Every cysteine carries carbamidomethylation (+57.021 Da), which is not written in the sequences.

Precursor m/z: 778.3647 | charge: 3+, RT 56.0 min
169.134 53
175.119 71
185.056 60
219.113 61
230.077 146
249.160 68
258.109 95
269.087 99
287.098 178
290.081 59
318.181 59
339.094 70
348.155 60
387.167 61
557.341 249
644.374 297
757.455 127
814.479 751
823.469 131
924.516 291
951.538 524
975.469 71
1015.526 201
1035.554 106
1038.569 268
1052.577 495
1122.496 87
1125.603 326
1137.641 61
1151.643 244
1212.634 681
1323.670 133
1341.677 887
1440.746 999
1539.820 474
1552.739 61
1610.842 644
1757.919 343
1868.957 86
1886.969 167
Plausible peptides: {"DNGCEFAVVESSSHGLSPLTAR": "99%"}
Chemical formula: C97H153N29O36S
Error: -1.3 ppm
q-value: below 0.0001
Precursor neutral mass: 2332.072 Da
Matched peaks:
y1: 175.119
internal FA: 219.113
b2: 230.077
b3-H2O: 269.087
b3: 287.098
internal CE: 290.081
internal FAV: 318.181
internal EFA: 348.155
y5: 557.341
y6: 644.374
y7: 757.455
y8: 814.479
y9: 951.538
y10: 1038.569
y11: 1125.603
y12: 1212.634
y13-H2O: 1323.670
y13: 1341.677
y14: 1440.746
y15: 1539.820
y16: 1610.842
y17: 1757.919
y18-H2O: 1868.957
y18: 1886.969
Likely interfering peptide: EGAFVQTTTYIIGR, charge 2, m/z 778.41; its peaks: b3 258.109, y7 823.469, y8 924.516, y9 1052.577, y10 1151.643

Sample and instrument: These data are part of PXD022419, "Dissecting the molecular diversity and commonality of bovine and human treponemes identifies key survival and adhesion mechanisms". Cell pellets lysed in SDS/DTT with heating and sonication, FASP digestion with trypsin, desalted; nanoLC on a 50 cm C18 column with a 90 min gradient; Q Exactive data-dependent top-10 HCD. Recorded for this sample: organism: Treponema phagedenis; material: cell pellet. Digestion of the proteins employed trypsin. MS used: Q Exactive.